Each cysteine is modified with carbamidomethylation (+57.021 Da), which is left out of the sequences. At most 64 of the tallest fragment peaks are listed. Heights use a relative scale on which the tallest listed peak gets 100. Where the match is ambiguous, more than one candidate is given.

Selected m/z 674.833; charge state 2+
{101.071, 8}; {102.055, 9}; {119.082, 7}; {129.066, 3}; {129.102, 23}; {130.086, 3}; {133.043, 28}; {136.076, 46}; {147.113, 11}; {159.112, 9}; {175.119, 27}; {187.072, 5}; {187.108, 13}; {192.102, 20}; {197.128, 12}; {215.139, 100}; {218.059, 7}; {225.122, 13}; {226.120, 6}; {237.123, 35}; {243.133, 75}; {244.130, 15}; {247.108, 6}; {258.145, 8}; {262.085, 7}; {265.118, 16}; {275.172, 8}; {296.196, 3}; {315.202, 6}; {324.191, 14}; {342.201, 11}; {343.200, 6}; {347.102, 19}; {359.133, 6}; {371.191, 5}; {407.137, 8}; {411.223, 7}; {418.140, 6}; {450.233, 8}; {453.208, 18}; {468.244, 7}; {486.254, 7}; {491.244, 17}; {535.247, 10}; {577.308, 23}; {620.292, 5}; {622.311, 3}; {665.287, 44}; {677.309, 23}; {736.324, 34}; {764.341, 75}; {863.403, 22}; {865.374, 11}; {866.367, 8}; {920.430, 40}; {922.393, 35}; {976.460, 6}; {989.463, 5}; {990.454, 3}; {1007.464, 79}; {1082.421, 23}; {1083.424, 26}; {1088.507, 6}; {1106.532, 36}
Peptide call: EIVSGVSGESEQK
How sure: 99%
Modifications: none
Taxon: Homo sapiens
Observed mass: 1347.651 Da
Explained peaks: 215.139 a2, 1007.464 y10, 243.133 b2, 764.341 y7, 920.430 y9, 1106.532 y11, 677.309 y6, 129.102 y1-18, 863.403 y8, 491.244 y4, 244.130 internal VSG, 324.191 b3-18, 187.108 internal VS, 225.122 b2-18, 342.201 b3, 147.113 y1, 102.055 a1, 159.112 internal VS-28, 275.172 y2, 258.145 y2-17, 101.071 imm. Q, 411.223 b4-18, 468.244 b5-18, 486.254 b5, 226.120 internal VSG-18, 620.292 y5, 989.463 y10-18, 187.072 internal GE, 130.086 y1-17

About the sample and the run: The sample was sourced from Homo sapiens. The experiment used HCD for fragmentation.